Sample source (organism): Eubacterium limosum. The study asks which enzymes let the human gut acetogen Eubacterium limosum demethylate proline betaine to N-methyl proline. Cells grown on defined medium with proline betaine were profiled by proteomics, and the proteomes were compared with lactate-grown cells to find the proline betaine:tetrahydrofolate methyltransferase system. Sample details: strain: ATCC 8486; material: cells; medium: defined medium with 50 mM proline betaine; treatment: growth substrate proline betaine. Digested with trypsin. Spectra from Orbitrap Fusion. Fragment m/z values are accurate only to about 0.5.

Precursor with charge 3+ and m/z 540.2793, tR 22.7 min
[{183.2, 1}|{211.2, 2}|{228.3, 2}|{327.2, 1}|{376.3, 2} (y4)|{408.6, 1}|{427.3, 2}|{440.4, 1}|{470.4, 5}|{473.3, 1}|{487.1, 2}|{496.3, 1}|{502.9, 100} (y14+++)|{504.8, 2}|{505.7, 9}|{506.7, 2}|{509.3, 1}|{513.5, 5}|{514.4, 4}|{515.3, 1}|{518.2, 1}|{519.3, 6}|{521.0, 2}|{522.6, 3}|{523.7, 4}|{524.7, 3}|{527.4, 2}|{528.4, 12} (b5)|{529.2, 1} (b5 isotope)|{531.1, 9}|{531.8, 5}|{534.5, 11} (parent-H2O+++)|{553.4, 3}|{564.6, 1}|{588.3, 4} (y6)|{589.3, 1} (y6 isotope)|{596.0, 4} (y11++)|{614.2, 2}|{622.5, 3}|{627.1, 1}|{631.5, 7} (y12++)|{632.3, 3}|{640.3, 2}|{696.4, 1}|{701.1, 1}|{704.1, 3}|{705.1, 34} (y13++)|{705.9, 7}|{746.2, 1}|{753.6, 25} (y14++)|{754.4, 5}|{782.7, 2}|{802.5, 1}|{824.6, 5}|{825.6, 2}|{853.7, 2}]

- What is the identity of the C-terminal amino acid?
  That is lysine (K).

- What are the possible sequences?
  1. IPFAVC(cam)TNKPDSAAK 0.99

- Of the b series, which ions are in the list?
  b5.

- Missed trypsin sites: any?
  The peptide contains none.